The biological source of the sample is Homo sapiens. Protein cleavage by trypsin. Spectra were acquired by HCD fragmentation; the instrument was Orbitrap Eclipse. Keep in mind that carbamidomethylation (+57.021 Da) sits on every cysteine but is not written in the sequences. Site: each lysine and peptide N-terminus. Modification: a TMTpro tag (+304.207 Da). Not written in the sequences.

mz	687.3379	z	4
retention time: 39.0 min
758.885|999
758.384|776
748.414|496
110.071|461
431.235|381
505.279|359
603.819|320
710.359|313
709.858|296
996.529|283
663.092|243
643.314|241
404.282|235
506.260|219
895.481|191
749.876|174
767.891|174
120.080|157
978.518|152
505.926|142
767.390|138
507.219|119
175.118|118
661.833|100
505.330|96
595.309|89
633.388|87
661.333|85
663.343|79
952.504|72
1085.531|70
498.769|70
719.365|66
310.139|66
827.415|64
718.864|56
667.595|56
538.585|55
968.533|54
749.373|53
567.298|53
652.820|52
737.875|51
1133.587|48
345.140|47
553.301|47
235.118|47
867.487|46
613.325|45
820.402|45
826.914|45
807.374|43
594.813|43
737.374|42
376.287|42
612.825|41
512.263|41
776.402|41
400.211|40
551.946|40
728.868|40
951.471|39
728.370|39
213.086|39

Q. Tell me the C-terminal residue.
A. Arginine, written R.

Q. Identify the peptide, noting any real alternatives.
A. VTQDFTHPPDQS[Phospho]PLRPDAANR, near certain, 99%

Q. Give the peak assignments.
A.
758.885  y14-H3PO4++ 13C
758.384  y14-H3PO4++
748.414  b4
110.071  immonium H
431.235  y4
505.279  y9++
603.819  y11-H3PO4++
710.359  y13-H3PO4++ 13C
709.858  y13-H3PO4++
996.529  b6
643.314  y6
404.282  b1
895.481  b5
120.080  immonium F
978.518  b6-H2O
175.118  y1
661.833  y12-H3PO4++ 13C
505.330  b2
633.388  b3
661.333  y12-H3PO4++
310.139  internal PPD
827.415  y15-H3PO4++ 13C
538.585  y14+++
968.533  a6
567.298  b7++
1133.587  b7
345.140  internal TQD
235.118  internal HP
867.487  a5
820.402  b12-H3PO4++
826.914  y15-H3PO4++
807.374  y14++
376.287  a1
400.211  y7++
213.086  internal PD